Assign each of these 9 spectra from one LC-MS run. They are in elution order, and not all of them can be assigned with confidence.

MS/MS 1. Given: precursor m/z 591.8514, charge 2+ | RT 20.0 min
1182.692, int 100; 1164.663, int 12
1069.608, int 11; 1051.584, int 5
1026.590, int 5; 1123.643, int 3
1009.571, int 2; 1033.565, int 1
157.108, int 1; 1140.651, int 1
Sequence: RPIKPSRSEI
Estimated confidence: 0.60
Explained peaks:
1182.692, int 100 (prec); 1164.663, int 12 (unassigned)
1069.608, int 11 (unassigned); 1051.584, int 5 (b9)
1026.590, int 5 (y9); 1123.643, int 3 (unassigned)
1009.571, int 2 (y9-17); 1033.565, int 1 (unassigned)
157.108, int 1 (unassigned); 1140.651, int 1 (unassigned)

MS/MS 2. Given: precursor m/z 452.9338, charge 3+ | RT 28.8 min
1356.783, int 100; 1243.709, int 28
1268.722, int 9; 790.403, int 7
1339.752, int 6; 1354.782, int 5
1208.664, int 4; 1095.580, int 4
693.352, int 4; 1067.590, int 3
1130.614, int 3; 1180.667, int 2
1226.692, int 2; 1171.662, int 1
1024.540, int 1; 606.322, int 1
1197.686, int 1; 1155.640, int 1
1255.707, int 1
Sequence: APREAFRGRALL
Estimated confidence: 0.60
Explained peaks:
1356.783, int 100 (prec); 1243.709, int 28 (unassigned)
1268.722, int 9 (y11-17); 790.403, int 7 (unassigned)
1339.752, int 6 (unassigned); 1354.782, int 5 (unassigned)
1208.664, int 4 (b11-17); 1095.580, int 4 (b10-17)
693.352, int 4 (unassigned); 1067.590, int 3 (unassigned)
1130.614, int 3 (unassigned); 1180.667, int 2 (unassigned)
1226.692, int 2 (unassigned); 1171.662, int 1 (y10-17)
1024.540, int 1 (b9-17); 606.322, int 1 (unassigned)
1197.686, int 1 (unassigned); 1155.640, int 1 (unassigned)
1255.707, int 1 (unassigned)

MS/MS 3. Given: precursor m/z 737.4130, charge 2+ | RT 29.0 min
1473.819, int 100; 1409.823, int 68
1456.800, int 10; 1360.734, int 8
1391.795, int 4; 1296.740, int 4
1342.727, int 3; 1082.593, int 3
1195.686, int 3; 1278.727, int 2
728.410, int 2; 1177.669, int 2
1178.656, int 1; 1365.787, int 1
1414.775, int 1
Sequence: RPRLTSNEKLM(+15.99)L
Estimated confidence: 0.90
From protein: Trafficking protein particle complex subunit 4 (TRAPPC4, Q9Y296)
Protein positions: 100-111
Protein's organism: Homo sapiens
Explained peaks:
1473.819, int 100 (prec); 1409.823, int 68 (unassigned)
1456.800, int 10 (unassigned); 1360.734, int 8 (unassigned)
1391.795, int 4 (unassigned); 1296.740, int 4 (unassigned)
1342.727, int 3 (b11); 1082.593, int 3 (b9)
1195.686, int 3 (b10); 1278.727, int 2 (b11-64)
728.410, int 2 (prec-18^2+); 1177.669, int 2 (b10-18)
1178.656, int 1 (b10-17); 1365.787, int 1 (unassigned)
1414.775, int 1 (unassigned)

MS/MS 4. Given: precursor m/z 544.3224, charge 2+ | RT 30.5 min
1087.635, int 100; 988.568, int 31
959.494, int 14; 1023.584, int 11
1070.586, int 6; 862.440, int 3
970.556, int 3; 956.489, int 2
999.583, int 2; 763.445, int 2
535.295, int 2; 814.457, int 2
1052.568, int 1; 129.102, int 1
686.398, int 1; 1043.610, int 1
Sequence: APRTIFQRV
Estimated confidence: 0.90
From protein: Ataxin-10 (ATXN10, Q9UBB4)
Protein positions: 42-50
Protein's organism: Homo sapiens
Explained peaks:
1087.635, int 100 (prec); 988.568, int 31 (unassigned)
959.494, int 14 (unassigned); 1023.584, int 11 (unassigned)
1070.586, int 6 (unassigned); 862.440, int 3 (unassigned)
970.556, int 3 (b8); 956.489, int 2 (unassigned)
999.583, int 2 (y8-17); 763.445, int 2 (y6)
535.295, int 2 (unassigned); 814.457, int 2 (b7)
1052.568, int 1 (unassigned); 129.102, int 1 (unassigned)
686.398, int 1 (b6); 1043.610, int 1 (unassigned)

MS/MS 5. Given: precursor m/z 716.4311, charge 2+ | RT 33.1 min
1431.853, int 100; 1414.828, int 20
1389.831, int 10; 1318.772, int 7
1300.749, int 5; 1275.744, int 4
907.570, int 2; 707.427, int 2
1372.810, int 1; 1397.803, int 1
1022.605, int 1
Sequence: RPRDLPAIQPRL
Estimated confidence: 0.90
From protein: Pyridoxal phosphate homeostasis protein (PLPBP, O94903)
Protein positions: 31-42
Protein's organism: Homo sapiens
Explained peaks:
1431.853, int 100 (prec); 1414.828, int 20 (unassigned)
1389.831, int 10 (unassigned); 1318.772, int 7 (unassigned)
1300.749, int 5 (b11); 1275.744, int 4 (y11)
907.570, int 2 (y8); 707.427, int 2 (prec-18^2+)
1372.810, int 1 (unassigned); 1397.803, int 1 (unassigned)
1022.605, int 1 (y9)

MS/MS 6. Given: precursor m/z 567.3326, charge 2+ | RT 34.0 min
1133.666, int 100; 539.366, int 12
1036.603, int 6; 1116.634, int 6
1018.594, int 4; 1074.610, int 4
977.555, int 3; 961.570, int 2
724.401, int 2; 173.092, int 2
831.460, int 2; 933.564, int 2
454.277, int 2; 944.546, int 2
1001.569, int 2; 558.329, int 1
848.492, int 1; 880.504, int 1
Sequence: RPRPPPFLGP
Estimated confidence: 0.90
From protein: Probable fibrosin-1 (FBRS, Q9HAH7)
Protein positions: 341-350
Protein's organism: Homo sapiens
Explained peaks:
1133.666, int 100 (unassigned); 539.366, int 12 (unassigned)
1036.603, int 6 (unassigned); 1116.634, int 6 (unassigned)
1018.594, int 4 (b9); 1074.610, int 4 (unassigned)
977.555, int 3 (y9); 961.570, int 2 (b8)
724.401, int 2 (y7); 173.092, int 2 (y2)
831.460, int 2 (b7-17); 933.564, int 2 (unassigned)
454.277, int 2 (unassigned); 944.546, int 2 (b8-17)
1001.569, int 2 (b9-17); 558.329, int 1 (prec-18^2+)
848.492, int 1 (b7); 880.504, int 1 (y8)

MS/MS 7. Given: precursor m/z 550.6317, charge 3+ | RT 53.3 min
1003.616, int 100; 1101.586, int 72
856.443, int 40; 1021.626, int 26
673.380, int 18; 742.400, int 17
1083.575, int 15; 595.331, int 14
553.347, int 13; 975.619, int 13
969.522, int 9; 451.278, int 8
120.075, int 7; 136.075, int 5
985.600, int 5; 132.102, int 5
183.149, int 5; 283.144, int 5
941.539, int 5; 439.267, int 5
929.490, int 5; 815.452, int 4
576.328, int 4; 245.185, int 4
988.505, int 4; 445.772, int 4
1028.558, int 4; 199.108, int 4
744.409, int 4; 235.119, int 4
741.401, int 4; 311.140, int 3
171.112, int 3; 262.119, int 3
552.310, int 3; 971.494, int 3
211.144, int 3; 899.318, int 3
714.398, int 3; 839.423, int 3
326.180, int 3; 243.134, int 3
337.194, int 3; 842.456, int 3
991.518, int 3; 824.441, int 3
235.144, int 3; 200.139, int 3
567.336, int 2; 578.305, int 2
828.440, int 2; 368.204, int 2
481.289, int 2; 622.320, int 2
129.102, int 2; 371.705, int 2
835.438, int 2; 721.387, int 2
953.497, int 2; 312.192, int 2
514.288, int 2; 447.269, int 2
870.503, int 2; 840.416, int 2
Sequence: TPIFYVNAAPHIGHL
Estimated confidence: 0.90
From protein: Methionine--tRNA ligase, mitochondrial (MARS2, Q96GW9)
Protein positions: 49-63
Protein's organism: Homo sapiens
Explained peaks:
1003.616, int 100 (unassigned); 1101.586, int 72 (unassigned)
856.443, int 40 (unassigned); 1021.626, int 26 (unassigned)
673.380, int 18 (y6); 742.400, int 17 (unassigned)
1083.575, int 15 (unassigned); 595.331, int 14 (unassigned)
553.347, int 13 (unassigned); 975.619, int 13 (unassigned)
969.522, int 9 (unassigned); 451.278, int 8 (unassigned)
120.075, int 7 (unassigned); 136.075, int 5 (imm(Y))
985.600, int 5 (unassigned); 132.102, int 5 (y1)
183.149, int 5 (unassigned); 283.144, int 5 (unassigned)
941.539, int 5 (unassigned); 439.267, int 5 (y4)
929.490, int 5 (y9); 815.452, int 4 (y8)
576.328, int 4 (y5); 245.185, int 4 (unassigned)
988.505, int 4 (unassigned); 445.772, int 4 (unassigned)
1028.558, int 4 (y10); 199.108, int 4 (b2)
744.409, int 4 (y7); 235.119, int 4 (unassigned)
741.401, int 4 (unassigned); 311.140, int 3 (unassigned)
171.112, int 3 (a2); 262.119, int 3 (unassigned)
552.310, int 3 (unassigned); 971.494, int 3 (unassigned)
211.144, int 3 (unassigned); 899.318, int 3 (unassigned)
714.398, int 3 (unassigned); 839.423, int 3 (unassigned)
326.180, int 3 (y3); 243.134, int 3 (unassigned)
337.194, int 3 (y6^2+); 842.456, int 3 (unassigned)
991.518, int 3 (unassigned); 824.441, int 3 (unassigned)
235.144, int 3 (unassigned); 200.139, int 3 (unassigned)
567.336, int 2 (unassigned); 578.305, int 2 (unassigned)
828.440, int 2 (unassigned); 368.204, int 2 (unassigned)
481.289, int 2 (unassigned); 622.320, int 2 (b5)
129.102, int 2 (unassigned); 371.705, int 2 (unassigned)
835.438, int 2 (b7); 721.387, int 2 (b6)
953.497, int 2 (unassigned); 312.192, int 2 (b3)
514.288, int 2 (unassigned); 447.269, int 2 (unassigned)
870.503, int 2 (unassigned); 840.416, int 2 (unassigned)
Probably co-isolated: NPRQVFNLL (2+), giving 245.185 y2; 368.204 b3; 595.331 b5; 742.400 b6; 856.443 b7; 969.522 b8

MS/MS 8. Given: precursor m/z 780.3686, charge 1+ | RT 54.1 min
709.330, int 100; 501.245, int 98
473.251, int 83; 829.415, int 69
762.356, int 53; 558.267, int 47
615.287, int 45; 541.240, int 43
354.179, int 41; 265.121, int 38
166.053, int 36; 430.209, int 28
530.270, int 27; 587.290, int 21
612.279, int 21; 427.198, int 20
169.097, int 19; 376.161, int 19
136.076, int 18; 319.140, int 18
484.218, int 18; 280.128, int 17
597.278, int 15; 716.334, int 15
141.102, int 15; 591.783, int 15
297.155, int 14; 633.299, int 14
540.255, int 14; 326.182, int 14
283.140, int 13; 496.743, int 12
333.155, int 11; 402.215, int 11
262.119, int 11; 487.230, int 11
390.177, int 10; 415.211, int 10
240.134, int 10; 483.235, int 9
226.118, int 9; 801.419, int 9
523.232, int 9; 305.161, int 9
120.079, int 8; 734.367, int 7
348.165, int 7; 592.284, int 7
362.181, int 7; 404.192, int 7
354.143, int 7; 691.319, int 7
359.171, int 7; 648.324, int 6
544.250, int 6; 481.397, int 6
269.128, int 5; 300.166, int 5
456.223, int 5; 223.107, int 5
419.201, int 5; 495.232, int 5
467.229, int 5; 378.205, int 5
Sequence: APAGGFGGF
Estimated confidence: 0.99
From protein: Nucleoporin p54 (NUP54, Q7Z3B4)
Protein positions: 20-28
Protein's organism: Homo sapiens
Explained peaks:
709.330, int 100 (y8); 501.245, int 98 (b6)
473.251, int 83 (a6); 829.415, int 69 (unassigned)
762.356, int 53 (prec-18); 558.267, int 47 (b7)
615.287, int 45 (b8); 541.240, int 43 (y6)
354.179, int 41 (b5); 265.121, int 38 (unassigned)
166.053, int 36 (unassigned); 430.209, int 28 (int PAGGF)
530.270, int 27 (a7); 587.290, int 21 (a8)
612.279, int 21 (y7); 427.198, int 20 (y4)
169.097, int 19 (b2); 376.161, int 19 (unassigned)
136.076, int 18 (unassigned); 319.140, int 18 (int GGFG)
484.218, int 18 (y5); 280.128, int 17 (y3)
597.278, int 15 (b8-18); 716.334, int 15 (unassigned)
141.102, int 15 (a2); 591.783, int 15 (unassigned)
297.155, int 14 (b4); 633.299, int 14 (unassigned)
540.255, int 14 (b7-18); 326.182, int 14 (a5)
283.140, int 13 (int PAGG); 496.743, int 12 (unassigned)
333.155, int 11 (int AGGF); 402.215, int 11 (unassigned)
262.119, int 11 (y3-18); 487.230, int 11 (int PAGGFG)
390.177, int 10 (unassigned); 415.211, int 10 (unassigned)
240.134, int 10 (b3); 483.235, int 9 (b6-18)
226.118, int 9 (int PAG); 801.419, int 9 (unassigned)
523.232, int 9 (unassigned); 305.161, int 9 (unassigned)
120.079, int 8 (imm(F)); 734.367, int 7 (unassigned)
348.165, int 7 (unassigned); 592.284, int 7 (unassigned)
362.181, int 7 (unassigned); 404.192, int 7 (unassigned)
354.143, int 7 (unassigned); 691.319, int 7 (unassigned)
359.171, int 7 (unassigned); 648.324, int 6 (unassigned)
544.250, int 6 (unassigned); 481.397, int 6 (unassigned)
269.128, int 5 (unassigned); 300.166, int 5 (unassigned)
456.223, int 5 (unassigned); 223.107, int 5 (y2)
419.201, int 5 (unassigned); 495.232, int 5 (unassigned)
467.229, int 5 (unassigned); 378.205, int 5 (unassigned)

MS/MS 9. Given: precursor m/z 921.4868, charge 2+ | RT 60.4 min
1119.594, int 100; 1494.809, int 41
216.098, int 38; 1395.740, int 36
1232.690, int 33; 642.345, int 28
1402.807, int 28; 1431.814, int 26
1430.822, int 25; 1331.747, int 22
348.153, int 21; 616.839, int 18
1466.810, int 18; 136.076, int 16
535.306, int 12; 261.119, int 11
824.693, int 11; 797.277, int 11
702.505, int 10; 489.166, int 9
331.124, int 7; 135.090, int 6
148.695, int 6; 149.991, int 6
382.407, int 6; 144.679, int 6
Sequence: LYGLRM(+15.99)LQQLYVSQN
Estimated confidence: 0.90
From protein: Leucine-rich repeats and immunoglobulin-like domains protein 2 (LRIG2, O94898)
Protein positions: 283-297
Protein's organism: Homo sapiens
Explained peaks:
1119.594, int 100 (b9); 1494.809, int 41 (b12)
216.098, int 38 (int SQ); 1395.740, int 36 (b11)
1232.690, int 33 (unassigned); 642.345, int 28 (unassigned)
1402.807, int 28 (unassigned); 1431.814, int 26 (unassigned)
1430.822, int 25 (unassigned); 1331.747, int 22 (b11-64)
348.153, int 21 (y3); 616.839, int 18 (b10^2+)
1466.810, int 18 (a12); 136.076, int 16 (imm(Y))
535.306, int 12 (unassigned); 261.119, int 11 (y2)
824.693, int 11 (unassigned); 797.277, int 11 (unassigned)
702.505, int 10 (unassigned); 489.166, int 9 (unassigned)
331.124, int 7 (y3-17); 135.090, int 6 (unassigned)
148.695, int 6 (unassigned); 149.991, int 6 (unassigned)
382.407, int 6 (unassigned); 144.679, int 6 (unassigned)

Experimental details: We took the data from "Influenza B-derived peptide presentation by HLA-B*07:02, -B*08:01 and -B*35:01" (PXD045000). Species: Homo sapiens. The study identifies influenza B virus peptides presented by HLA-B*07:02, -B*08:01 and -B*35:01, using C1R B-lymphoblastoid cells transfected with each allele, infected with influenza B or left uninfected, and profiling HLA class I immunopeptidomes. This deposit holds the uninfected C1R.B*07:02 and C1R.B*35:01 samples, each split into 9 peptide fraction pools. Sample details: strain: C1R.B*07:02; material: B-lymphoblastoid cells; genotype: transfected with HLA-B*07:02; treatment: uninfected; extract: HLA class I peptides immunopurified with W6/32 antibody; fraction: pool 8. The peptides were measured without protease digestion. The instrument was Q Exactive.